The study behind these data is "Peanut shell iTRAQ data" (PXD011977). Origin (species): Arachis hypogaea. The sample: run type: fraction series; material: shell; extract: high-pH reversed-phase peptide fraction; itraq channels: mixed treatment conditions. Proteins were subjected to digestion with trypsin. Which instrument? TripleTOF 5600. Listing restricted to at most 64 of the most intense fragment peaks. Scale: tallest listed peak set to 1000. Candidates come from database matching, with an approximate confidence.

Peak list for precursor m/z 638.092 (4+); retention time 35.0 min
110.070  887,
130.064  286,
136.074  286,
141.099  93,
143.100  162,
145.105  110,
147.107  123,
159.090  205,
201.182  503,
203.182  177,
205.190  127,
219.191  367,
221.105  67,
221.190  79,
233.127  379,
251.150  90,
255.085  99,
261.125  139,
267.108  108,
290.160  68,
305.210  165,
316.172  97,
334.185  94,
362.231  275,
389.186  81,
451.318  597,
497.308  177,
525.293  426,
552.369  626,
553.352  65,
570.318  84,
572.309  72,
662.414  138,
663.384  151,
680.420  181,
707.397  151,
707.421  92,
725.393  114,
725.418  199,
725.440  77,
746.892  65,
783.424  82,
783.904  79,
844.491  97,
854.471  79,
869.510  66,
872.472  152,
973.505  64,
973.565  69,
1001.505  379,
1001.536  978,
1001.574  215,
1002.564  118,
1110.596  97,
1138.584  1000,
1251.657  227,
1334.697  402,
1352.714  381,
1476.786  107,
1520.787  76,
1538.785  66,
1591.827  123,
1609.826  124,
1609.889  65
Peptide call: (itraq8)-GYLSFEHITWAPYQTK(itraq8) - 99%
Bonds covered: 13 of 15; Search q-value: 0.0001; Order not shown by the fragments: L3-S4, P12-Y13
Assigned peaks: 110.070 imm(H), 136.074 imm(Y), 159.090 imm(W), 233.127 int. PY-CO, 251.150 int. HI, 261.125 int. PY, 267.108 int. EH, 305.210 cleaved tag, 362.231 b1, 451.318 y1, 497.308 a2, 525.293 b2, 552.369 y2, 662.414 y3-H2O, 680.420 y3, 707.397 b4-H2O, 725.418 b4, 854.471 b5-H2O, 872.472 b5, 1001.536 b6, 1138.584 b7, 1251.657 b8, 1334.697 b9-H2O, 1352.714 b9, 1520.787 b10-H2O, 1538.785 b10, 1591.827 b11-H2O, 1609.826 b11